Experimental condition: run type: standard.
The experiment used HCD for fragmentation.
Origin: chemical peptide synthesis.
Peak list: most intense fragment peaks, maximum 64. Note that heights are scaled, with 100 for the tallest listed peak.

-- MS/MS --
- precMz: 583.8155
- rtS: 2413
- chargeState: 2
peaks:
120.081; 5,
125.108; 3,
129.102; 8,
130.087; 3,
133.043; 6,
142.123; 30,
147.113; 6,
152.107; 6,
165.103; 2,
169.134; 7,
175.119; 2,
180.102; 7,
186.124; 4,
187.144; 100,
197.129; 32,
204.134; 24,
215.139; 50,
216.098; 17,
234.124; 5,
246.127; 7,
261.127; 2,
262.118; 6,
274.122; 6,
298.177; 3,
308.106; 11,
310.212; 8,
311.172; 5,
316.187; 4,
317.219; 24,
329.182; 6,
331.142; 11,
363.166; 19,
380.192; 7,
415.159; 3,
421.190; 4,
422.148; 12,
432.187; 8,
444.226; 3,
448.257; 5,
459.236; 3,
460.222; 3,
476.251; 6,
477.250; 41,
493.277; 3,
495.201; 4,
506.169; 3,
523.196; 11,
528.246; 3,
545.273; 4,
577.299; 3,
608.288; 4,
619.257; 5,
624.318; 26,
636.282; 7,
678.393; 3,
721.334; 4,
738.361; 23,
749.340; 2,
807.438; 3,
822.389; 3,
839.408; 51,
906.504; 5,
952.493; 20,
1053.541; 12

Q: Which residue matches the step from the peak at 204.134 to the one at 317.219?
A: Gap 113.085: leucine or isoleucine (L/I), residue mass 113.084.

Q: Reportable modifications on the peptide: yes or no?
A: Modified: yes (carbamidomethylation on C7).

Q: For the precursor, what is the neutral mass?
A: 1165.616 Da, i.e. (m/z − 1.00728) × 2.

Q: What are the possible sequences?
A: ITITNFC[+57.0215]LGK, probability 99%

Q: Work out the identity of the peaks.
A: 147.113 y1+, 204.134 y2+, 317.219 y3+, 477.250 y4+, 624.318 y5+, 738.361 y6+, 839.408 y7+, 952.493 y8+, 1053.541 y9+, 215.139 b2+, 129.102 y1-H2O+, 130.087 y1-NH3+, 186.124 y2-H2O+, 459.236 y4-H2O+, 460.222 y4-NH3+, 721.334 y6-NH3+, 822.389 y7-NH3+, 197.129 b2-H2O+, 310.212 b3-H2O+, 187.144 a2+, 216.098 internal TN, 234.124 internal NF-CO, 246.127 internal C[+57.0215]L-CO, 262.118 internal NF, 274.122 internal C[+57.0215]L, 298.177 internal TIT-H2O, 308.106 internal FC[+57.0215], 311.172 internal ITN-H2O, 316.187 internal TIT, 329.182 internal ITN, 331.142 internal C[+57.0215]LG, 363.166 internal TNF, 421.190 internal FC[+57.0215]L, 422.148 internal NFC[+57.0215], 476.251 internal ITNF, 523.196 internal TNFC[+57.0215], 120.081 immonium F, 133.043 immonium C(cam)

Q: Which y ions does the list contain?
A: y1, y2, y3, y4, y5, y6, y7, y8 and y9.